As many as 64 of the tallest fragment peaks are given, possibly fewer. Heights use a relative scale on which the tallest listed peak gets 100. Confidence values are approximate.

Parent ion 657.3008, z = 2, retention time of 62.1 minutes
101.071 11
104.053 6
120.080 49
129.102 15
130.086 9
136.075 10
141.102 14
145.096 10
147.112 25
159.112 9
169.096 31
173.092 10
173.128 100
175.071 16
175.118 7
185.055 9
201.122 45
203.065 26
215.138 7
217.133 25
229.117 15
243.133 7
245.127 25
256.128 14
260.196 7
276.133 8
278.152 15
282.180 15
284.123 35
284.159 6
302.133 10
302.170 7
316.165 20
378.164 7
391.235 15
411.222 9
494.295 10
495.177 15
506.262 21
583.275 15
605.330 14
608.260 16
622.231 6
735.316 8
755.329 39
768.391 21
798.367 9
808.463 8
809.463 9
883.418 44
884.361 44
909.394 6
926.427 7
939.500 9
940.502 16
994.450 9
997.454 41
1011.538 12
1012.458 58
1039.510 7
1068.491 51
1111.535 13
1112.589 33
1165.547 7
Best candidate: DSVEDYVDLMK - 0.99
Molecular formula: C56H88N12O22S | Mass error: +1.0 ppm | Explained intensity: 31% | From protein: phosphoglucomutase (alpha-D-glucose-1,6-bisphosphate-dependent) (LOC116307973, A0A6P8J8R7) | Residues: 187-197 | Order taken from the database: D1-S2
Marked peaks:
104.053	immonium M
129.102	y1-H2O+
130.086	y1-NH3+
136.075	immonium Y
147.112	y1+
175.071	a2+
185.055	b2-H2O+
203.065	b2+
278.152	y2+
284.123	b3-H2O+
302.133	b3+
378.164	internal-DYV
391.235	y3+
506.262	y4+
605.330	y5+
768.391	y6+
883.418	y7+
994.450	y8-H2O+
1012.458	y8+
1111.535	y9+

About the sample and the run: The specimen is from Actinia fragacea. Recorded for this sample: extract: SDT buffer protein extract, trypsin digest. enzyme=trypsin. Recorded on Q Exactive HF.